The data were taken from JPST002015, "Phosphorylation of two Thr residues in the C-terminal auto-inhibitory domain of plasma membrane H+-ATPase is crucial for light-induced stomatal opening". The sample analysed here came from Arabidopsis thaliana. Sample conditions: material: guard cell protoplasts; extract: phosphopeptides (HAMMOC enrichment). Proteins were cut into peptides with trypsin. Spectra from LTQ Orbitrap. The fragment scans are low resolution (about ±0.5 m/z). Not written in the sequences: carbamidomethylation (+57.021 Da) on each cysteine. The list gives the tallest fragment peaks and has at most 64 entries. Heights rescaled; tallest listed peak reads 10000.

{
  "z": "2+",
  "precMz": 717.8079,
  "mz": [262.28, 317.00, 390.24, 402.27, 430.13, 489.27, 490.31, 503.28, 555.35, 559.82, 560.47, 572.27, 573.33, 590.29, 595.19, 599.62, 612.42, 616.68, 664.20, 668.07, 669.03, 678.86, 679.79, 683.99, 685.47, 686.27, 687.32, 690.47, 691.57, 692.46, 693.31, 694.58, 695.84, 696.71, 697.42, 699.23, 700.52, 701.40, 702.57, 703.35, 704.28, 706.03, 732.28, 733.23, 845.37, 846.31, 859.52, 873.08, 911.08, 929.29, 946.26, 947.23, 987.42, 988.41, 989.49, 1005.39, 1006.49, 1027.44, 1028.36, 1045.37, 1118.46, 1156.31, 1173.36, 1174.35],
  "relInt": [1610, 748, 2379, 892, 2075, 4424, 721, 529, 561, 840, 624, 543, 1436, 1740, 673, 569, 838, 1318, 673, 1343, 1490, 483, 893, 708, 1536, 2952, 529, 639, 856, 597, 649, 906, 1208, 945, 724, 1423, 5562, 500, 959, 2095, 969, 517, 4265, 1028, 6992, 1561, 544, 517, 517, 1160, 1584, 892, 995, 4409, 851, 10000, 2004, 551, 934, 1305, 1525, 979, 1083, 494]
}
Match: SDNLCLY(ph)VQSR
P(correct): 99%
Modifications: phosphorylation on Y7; Elemental formula: C56H92N17O23PS; Theoretical neutral mass: 1433.6010 Da; Error: +0.2 ppm; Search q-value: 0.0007; Order not fixed by the main ion series: S1-D2, S10-R11
Marked peaks: 262.28 y2 +SR, 390.24 y3 +Q, 489.27 y4 +V, 732.28 y5 +Y(ph), 845.37 y6 +L, 1005.39 y7 +C, 503.28 y7^2, 1118.46 y8 +L, 559.82 y8^2, 616.68 y9^2 +N, 317.00 b3 +SDN, 430.13 b4 +L, 590.29 b5 +C, 703.35 b6 +L, 946.26 b7 +Y(ph), 1045.37 b8 +V, 1173.36 b9 +Q, 987.42 y7-H2O, 988.41 y7-NH3, 572.27 b5-H2O, 686.27 b6-NH3, 929.29 b7-NH3, 1027.44 b8-H2O, 1028.36 b8-NH3, 402.27 a4, 490.31 y4 13C, 687.32 b6-NH3 13C, 704.28 b6 13C, 733.23 y5 13C, 846.31 y6 13C, 947.23 b7 13C, 989.49 y7-NH3 13C, 1006.49 y7 13C, 1174.35 b9 13C